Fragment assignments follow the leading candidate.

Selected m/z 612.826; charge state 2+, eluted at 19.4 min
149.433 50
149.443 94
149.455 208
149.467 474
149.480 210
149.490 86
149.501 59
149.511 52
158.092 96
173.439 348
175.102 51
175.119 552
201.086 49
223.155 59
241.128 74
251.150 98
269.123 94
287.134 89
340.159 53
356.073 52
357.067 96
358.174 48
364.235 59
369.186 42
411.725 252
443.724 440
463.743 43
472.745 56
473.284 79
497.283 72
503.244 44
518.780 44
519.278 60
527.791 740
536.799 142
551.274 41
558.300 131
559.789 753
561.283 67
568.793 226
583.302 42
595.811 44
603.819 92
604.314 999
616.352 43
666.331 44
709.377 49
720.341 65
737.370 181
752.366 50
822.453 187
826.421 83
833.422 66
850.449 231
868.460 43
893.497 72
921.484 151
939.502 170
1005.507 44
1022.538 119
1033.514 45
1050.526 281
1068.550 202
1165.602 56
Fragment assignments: {"175.12": "y1 +R", "616.35": "y6", "826.42": "y8 +GH[+15.9949]", "939.50": "y9 +I", "1068.55": "y10 +E", "666.33": "b6", "737.37": "b7 +A", "369.19": "b7++", "850.45": "b8 +L", "921.48": "b9 +A", "1050.53": "b10 +E", "158.09": "y1-NH3", "287.13": "y2-NH3", "358.17": "y3-NH3", "752.37": "y7-NH3", "269.12": "b2-NH3", "720.34": "b7-NH3", "833.42": "b8-NH3", "1033.51": "b10-NH3", "709.38": "a7", "822.45": "a8", "893.50": "a9", "1022.54": "a10", "603.82": "prec-H2O++", "604.31": "prec-NH3++"}
Assignment: REIGH[+15.9949]GALAER
Chance of being right: 75%
Observed mass: 1223.637 Da

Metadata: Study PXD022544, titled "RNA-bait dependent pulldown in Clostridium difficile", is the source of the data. The sample under study is from Clostridioides difficile 630. Sample details: strain: 630; material: cell lysate; extract: RNA-bait pull-down eluate (streptavidin beads). Proteolysis: trypsin. Setup: Orbitrap Fusion, HCD.